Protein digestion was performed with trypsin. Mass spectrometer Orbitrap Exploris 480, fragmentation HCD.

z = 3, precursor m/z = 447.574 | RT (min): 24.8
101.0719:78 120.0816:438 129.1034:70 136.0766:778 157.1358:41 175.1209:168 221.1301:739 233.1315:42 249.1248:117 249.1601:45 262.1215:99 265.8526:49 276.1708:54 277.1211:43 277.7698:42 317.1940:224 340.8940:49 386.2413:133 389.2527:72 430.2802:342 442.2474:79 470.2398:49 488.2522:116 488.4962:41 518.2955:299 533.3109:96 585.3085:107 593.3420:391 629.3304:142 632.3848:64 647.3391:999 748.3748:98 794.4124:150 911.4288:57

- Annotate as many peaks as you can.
  175.1209 y1+, 317.1940 y3+, 430.2802 y4+, 593.3420 y5+, 276.1708 b2+, 488.2522 b4+, 585.3085 b5+, 748.3748 b6+, 911.4288 b7+, 470.2398 b4-H2O+, 120.0816 F immonium, 136.0766 Y immonium

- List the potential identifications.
  KFPDPYYIAAR - 99%

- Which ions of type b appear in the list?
  b2, b4, b5, b6 and b7.

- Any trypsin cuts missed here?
  Cleavage was missed after K1, for a total of 1.

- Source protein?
  Hydrogenase (C3Y92_00580, A0A4P6HFE0, Solidesulfovibrio carbinolicus), residues 118 to 128.

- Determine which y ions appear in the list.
  y1, y3, y4 and y5.